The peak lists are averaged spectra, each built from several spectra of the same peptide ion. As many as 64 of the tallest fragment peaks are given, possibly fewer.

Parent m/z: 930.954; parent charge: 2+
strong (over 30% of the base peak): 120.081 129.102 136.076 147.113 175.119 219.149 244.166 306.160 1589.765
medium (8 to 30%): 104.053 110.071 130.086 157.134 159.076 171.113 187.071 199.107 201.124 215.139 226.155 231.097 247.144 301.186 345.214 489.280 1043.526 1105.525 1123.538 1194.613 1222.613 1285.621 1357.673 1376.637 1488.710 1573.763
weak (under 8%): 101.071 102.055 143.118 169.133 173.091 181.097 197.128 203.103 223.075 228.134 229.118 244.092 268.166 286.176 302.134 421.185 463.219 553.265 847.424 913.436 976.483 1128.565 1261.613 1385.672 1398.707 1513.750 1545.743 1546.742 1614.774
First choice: ALTEANGDIELAIEN(deam)MR 0.90
PTMs: deamidation on N15
Bonds covered: 7 of 16
Protein's organism: Escherichia coli
Residues the ladder does not order: A1-T3, E4-N6, G7-I9, L11-E14
Marked peaks:
306.160	y2
175.119	y1
157.134	a2
104.053	Imm-M
847.424	y7
268.166	b3-H2O
1261.613	y11
421.185	y3
102.055	Imm-E
976.483	y8
286.176	b3

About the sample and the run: This sample is of Escherichia coli origin. Peptides were fragmented with HCD.